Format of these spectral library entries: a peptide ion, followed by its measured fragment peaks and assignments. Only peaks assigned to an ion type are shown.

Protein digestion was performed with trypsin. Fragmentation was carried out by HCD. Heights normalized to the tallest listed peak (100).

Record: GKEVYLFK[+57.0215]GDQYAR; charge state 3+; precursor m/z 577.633
120.08 46 Imm-F
136.08 100 Imm-Y
158.09 10 y1-NH3
169.10 47 b2-NH3
175.12 39 y1
186.12 66 b2
199.11 7 b4-NH3²⁺
201.12 49 int. EV-CO
211.11 7 int. EV-H2O
229.12 25 int. EV
235.14 16 int. VY-CO
246.16 7 y2
249.16 24 int. YL-CO
263.14 17 int. VY
277.15 11 int. YL
297.16 15 b3-H2O
301.11 6 int. GDQ
315.17 20 b3
374.17 9 int. EVY-H2O
392.18 14 int. EVY
409.22 8 y3
414.24 6 b4
447.72 15 y7²⁺
520.25 7 y4-NH3
521.26 11 y8²⁺
537.28 36 y4
652.31 8 y5
709.33 80 y6
894.44 28 y7
1041.51 32 y8
1154.59 12 y9
1317.65 5 y10
Confidence: fairly high, 90%

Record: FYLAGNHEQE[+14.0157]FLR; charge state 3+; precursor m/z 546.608
120.08 100 Imm-F
129.07 2 int. AG
136.08 78 Imm-Y
157.13 5 int. LA-CO
158.09 5 y1-NH3
175.12 24 y1
185.13 4 int. LA
239.11 2 int. HE-CO
249.16 6 int. YL-CO
252.11 2 int. NH
267.11 4 int. HE
271.18 3 y2-NH3
277.15 2 int. YL
283.14 31 a2
288.20 6 y2
311.14 6 b2
380.16 2 int. AGNH
435.27 3 y3
486.75 8 y7²⁺
563.77 3 y9-NH3²⁺
578.33 4 y4
599.28 3 y10-NH3²⁺
607.80 3 y10²⁺
689.37 2 y5-NH3
706.39 12 y5
817.42 2 y6-H2O
835.43 14 y6
972.49 4 y7
1143.55 3 y9
1214.59 2 y10
Confidence: fairly high, 90%